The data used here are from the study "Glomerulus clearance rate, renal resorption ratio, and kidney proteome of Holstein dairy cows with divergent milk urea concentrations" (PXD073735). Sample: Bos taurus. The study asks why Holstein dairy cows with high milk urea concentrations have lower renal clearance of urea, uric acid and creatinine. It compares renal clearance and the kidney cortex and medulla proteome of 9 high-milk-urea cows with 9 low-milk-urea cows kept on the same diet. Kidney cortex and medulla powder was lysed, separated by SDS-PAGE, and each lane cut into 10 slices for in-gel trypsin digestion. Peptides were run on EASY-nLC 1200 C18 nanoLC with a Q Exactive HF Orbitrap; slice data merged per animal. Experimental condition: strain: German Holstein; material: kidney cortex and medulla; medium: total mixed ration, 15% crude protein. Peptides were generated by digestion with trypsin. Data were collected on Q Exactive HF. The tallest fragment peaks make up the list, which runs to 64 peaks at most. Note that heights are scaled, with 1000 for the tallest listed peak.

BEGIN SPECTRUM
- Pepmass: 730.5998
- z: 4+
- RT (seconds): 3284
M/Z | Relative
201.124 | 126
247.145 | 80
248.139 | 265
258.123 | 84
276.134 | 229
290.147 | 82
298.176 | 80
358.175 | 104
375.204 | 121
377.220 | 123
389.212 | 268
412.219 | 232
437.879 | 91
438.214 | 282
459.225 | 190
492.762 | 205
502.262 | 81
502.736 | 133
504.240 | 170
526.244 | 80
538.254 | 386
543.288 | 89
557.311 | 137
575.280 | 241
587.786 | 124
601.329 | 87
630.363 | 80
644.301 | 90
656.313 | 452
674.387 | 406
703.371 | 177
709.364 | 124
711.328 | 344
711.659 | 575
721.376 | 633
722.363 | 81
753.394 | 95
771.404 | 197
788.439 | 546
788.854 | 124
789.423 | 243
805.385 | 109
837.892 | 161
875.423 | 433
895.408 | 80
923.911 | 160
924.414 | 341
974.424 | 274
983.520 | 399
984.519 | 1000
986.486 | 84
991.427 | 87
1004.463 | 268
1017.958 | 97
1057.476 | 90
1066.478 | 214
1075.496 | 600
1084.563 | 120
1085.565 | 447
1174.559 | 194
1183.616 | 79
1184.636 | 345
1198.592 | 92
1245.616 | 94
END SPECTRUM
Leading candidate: KTFPTVNPSTGDVIC[+47.9847]HVAEGDKADVDR
Match probability: 0.85
Other candidates: none of these, probability 0.15
Precursor error: -0.5 ppm
Intensity explained: 58%
Bond coverage: 18 of 26
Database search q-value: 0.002
Organism: Bos taurus
Precursor neutral mass: 2918.370 Da
Annotation:
mz,ion
290.15,y2 +DR
389.21,y3 +V
504.24,y4 +D
575.28,y5 +A
703.37,y6 +K
875.42,y8 +GD
438.21,y8^2
1004.46,y9 +E
502.74,y9^2
1075.50,y10 +A
538.25,y10^2
1174.56,y11 +V
587.79,y11^2
656.31,y12^2 +H
437.88,y12^3
837.89,y15^2 +VIC[+47.9847]
895.41,y16^2 +D
923.91,y17^2 +G
974.42,y18^2 +T
1017.96,y19^2 +S
1066.48,y20^2 +P
711.33,y20^3
377.22,b3 +KTF
674.39,b6 +PTV
788.44,b7 +N
1245.62,b12
1057.48,y10-H2O
557.31,b5-H2O
771.40,b7-NH3
201.12,int TV
298.18,int PTV
412.22,int PTVN
711.66,y20^3 isotope
924.41,y17^2 isotope